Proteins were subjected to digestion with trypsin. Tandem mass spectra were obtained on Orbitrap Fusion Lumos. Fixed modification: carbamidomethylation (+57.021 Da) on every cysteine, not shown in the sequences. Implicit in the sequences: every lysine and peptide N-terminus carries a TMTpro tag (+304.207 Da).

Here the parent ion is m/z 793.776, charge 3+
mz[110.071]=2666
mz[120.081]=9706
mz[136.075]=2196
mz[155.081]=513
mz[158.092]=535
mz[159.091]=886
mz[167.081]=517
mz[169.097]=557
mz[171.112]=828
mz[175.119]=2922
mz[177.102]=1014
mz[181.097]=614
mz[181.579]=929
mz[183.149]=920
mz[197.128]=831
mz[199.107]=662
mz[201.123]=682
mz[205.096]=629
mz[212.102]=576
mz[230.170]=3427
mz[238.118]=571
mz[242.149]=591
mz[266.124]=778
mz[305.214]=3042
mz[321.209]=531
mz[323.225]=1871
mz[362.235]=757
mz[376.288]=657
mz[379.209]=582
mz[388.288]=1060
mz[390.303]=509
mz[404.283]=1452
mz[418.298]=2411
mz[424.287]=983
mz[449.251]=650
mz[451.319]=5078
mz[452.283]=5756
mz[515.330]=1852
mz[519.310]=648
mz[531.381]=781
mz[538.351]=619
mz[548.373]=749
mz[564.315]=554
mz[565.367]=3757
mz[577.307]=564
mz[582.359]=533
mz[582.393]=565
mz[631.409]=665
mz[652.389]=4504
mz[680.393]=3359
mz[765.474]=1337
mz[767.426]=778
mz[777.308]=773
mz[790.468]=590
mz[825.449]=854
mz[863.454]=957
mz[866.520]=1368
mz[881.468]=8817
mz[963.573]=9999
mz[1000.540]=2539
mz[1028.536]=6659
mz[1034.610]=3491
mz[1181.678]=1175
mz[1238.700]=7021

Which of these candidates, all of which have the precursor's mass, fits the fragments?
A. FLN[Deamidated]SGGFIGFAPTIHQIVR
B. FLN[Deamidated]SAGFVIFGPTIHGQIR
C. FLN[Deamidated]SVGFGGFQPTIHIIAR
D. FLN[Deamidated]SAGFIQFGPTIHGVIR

(A)
Matched b and y fragment ions: 15 for A, 6 for B, 5 for C and 5 for D.

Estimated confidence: secure, 99%
Peak assignments:
| m/z | ion |
|---|---|
| 175.119 | y_1 |
| 515.330 | y_4 |
| 652.389 | y_5 |
| 765.474 | y_6 |
| 866.520 | y_7 |
| 963.573 | y_8 |
| 1034.610 | y_9 |
| 1181.678 | y_10 |
| 1238.700 | y_11 |
| 452.283 | b_1 |
| 565.367 | b_2 |
| 680.393 | b_3 |
| 767.426 | b_4 |
| 881.468 | b_6 |
| 1028.536 | b_7 |
| 158.092 | y_1-NH3 |
| 863.454 | b_6-H2O |
| 424.287 | a_1 |
| 1000.540 | a_7 |
| 169.097 | internal AP |
| 171.112 | internal IG |
| 177.102 | internal GF-CO |
| 181.097 | internal PT-H2O |
| 199.107 | internal PT |
| 205.096 | internal GF |
| 242.149 | internal QI |
| 266.124 | internal HQ |
| 379.209 | internal IHQ |
| 449.251 | internal PTIH |
| 577.307 | internal PTIHQ |
| 110.071 | imm. H |
| 120.081 | imm. F |
| 305.214 | intact tag |